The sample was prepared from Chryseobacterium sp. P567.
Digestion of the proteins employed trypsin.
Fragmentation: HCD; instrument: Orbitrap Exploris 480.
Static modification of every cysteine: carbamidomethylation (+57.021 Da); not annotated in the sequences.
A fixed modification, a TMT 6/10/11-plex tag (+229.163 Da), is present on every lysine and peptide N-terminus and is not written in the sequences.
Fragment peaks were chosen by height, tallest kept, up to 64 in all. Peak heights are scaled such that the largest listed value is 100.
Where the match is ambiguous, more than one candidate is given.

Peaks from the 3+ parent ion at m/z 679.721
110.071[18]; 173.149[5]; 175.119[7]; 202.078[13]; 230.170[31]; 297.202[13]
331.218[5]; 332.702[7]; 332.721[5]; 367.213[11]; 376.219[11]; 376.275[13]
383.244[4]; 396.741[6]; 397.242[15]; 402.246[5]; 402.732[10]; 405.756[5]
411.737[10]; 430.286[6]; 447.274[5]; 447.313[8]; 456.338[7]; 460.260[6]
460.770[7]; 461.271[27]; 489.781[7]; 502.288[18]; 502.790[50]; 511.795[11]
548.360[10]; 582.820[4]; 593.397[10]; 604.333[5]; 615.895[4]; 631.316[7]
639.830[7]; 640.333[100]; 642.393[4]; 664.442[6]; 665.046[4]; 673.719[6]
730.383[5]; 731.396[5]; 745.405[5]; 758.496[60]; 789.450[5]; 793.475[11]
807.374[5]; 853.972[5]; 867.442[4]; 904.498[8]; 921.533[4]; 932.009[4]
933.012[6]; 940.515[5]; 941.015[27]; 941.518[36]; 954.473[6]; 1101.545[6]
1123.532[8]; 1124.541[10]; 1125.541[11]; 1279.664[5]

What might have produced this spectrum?
TEM(+15.99)AQ(+0.98)KDPLTAK [0.98]

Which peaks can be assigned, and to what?
230.170 is whole tag, 331.218 is b1, 376.275 is y1, 430.286 is y2-NH3, 447.313 is y2, 460.260 is b2, 548.360 is y3, 582.820 is b6++, 615.895 is y7++, 640.333 is b7++, 673.719 is prec-H2O+++, 745.405 is b9++, 758.496 is y5, 789.450 is y10++, 807.374 is b5, 853.972 is y11++, 1279.664 is b7

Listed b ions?
b1, b2, b5, b6, b7 and b9.

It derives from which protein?
Serine protease (EU348_13895, A0A411DPC0, Chryseobacterium indologenes), residues 29 to 40.

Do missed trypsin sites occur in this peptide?
Yes: after K6 (1 in all).